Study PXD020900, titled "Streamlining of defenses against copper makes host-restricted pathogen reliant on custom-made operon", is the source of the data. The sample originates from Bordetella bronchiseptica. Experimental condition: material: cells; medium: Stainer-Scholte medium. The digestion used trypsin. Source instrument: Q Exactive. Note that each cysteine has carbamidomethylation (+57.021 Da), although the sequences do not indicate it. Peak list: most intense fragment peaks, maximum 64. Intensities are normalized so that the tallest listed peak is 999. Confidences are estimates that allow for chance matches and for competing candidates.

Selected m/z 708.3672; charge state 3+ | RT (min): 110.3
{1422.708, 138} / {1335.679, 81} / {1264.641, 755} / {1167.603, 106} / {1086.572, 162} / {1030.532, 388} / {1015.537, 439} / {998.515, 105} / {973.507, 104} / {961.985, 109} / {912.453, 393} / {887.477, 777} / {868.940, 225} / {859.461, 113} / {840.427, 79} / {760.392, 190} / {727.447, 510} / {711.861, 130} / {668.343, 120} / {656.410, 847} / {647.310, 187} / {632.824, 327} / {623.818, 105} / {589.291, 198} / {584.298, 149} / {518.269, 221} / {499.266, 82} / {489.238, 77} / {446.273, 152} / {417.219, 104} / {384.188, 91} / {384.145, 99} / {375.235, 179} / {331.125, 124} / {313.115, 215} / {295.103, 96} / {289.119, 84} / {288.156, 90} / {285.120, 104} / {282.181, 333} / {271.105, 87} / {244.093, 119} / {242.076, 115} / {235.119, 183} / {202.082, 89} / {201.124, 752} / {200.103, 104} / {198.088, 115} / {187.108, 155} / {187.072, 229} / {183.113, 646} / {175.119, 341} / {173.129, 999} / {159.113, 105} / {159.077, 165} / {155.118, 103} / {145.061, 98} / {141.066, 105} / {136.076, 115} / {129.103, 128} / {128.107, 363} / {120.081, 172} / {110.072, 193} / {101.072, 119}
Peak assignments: 110.072 immonium H; 141.066 int(SA-H2O); 145.061 int(SG); 159.077 int(SA); 159.113 int(VS-CO); 173.129 a2; 175.119 y1; 183.113 b2-H2O; 187.108 int(VS); 201.124 b2; 202.082 int(SGG); 235.119 int(PH); 282.181 b3-H2O; 288.156 int(TVS); 417.219 y5; 518.269 y6; 584.298 y12++; 623.818 b14-H2O++; 632.824 b14++; 647.310 y7; 668.343 y14++; 711.861 y15++; 760.392 y8; 840.427 y18++; 859.461 b10; 868.940 y19++; 912.453 y20++; 961.985 y21++; 973.507 y10; 1030.532 y11; 1167.603 y12; 1264.641 b14; 1335.679 y14; 1422.708 y15
Proposed peptides:
- VTVSGGSLSAPHGNVIETGGGAR (near certain, 99%)
Modified residues: none | Chemical formula: C88H147N29O32 | Precursor mass error: +1.4 ppm | Share of listed intensity explained: 58% | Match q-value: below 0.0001 | Residues whose order the peaks leave open: V1-T2, G6-L8, G19-A22
Likely interfering peptide: ADGSAQCAPLASLR, charge 2, m/z 708.85; its peaks: 187.072 b2; 244.093 b3; 331.125 b4; 375.235 y3; 446.273 y4; 656.410 y6; 727.447 y7; 887.477 y8; 1015.537 y9; 1086.572 y10